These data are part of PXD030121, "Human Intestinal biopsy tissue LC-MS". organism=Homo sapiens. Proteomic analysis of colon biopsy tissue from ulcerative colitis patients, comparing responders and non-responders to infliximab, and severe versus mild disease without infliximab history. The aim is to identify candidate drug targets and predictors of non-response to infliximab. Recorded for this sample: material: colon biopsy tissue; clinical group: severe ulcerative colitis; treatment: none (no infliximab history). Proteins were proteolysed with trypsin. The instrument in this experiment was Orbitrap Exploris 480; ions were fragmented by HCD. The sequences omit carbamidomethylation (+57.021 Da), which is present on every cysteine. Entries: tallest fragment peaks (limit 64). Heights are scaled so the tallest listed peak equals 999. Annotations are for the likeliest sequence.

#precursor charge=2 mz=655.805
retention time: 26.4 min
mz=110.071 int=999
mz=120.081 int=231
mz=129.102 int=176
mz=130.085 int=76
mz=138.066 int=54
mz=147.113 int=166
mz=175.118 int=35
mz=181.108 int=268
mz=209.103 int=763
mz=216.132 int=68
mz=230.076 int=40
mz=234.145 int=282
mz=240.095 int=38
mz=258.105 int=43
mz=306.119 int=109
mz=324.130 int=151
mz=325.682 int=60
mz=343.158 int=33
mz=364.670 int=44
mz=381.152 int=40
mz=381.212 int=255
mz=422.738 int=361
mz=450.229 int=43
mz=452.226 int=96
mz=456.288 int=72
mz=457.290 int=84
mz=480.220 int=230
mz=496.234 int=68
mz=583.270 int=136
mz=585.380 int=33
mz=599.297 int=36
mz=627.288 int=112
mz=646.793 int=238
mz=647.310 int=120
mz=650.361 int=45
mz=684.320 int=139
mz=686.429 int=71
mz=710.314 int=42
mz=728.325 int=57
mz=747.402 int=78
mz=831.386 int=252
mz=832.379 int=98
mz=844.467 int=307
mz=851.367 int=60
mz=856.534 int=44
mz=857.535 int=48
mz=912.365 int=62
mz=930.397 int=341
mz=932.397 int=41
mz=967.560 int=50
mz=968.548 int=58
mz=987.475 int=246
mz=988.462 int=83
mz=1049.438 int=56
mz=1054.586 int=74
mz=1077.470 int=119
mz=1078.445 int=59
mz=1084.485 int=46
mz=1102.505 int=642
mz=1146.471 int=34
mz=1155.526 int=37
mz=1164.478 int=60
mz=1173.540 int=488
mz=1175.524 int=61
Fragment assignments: y1 +K at 147.113; y2 +S at 234.145; y3 +F at 381.212; y4 +D at 496.234; y5 +S at 583.270; y6 +T at 684.320; y7 +F at 831.386; y9 +GV at 987.475; y10 +D at 1102.505; y11 +A at 1173.540; b2 +HA at 209.103; b3 +D at 324.130; b4 +G at 381.152; b5 +V at 480.220; b6 +F at 627.288; b7^2 +T at 364.670; b9 +SD at 930.397; b10 +F at 1077.470; y1-H2O at 129.102; y1-NH3 at 130.085; y2-H2O at 216.132; y10-H2O at 1084.485; y11-H2O at 1155.526; b3-H2O at 306.119; a2 at 181.108; a5 at 452.226; a6 at 599.297; prec-H2O^2 at 646.793; imm(H) at 110.071; imm(F) at 120.081
Leading candidate: HADGVFTSDFSK
How sure: secure
Modified residues: none; Calculated mass: 1309.5939 Da; Explained intensity: 73%; Protein match: VIP peptides (VIP, P01282); Position in protein: 81-92; Precursor neutral mass: 1309.595 Da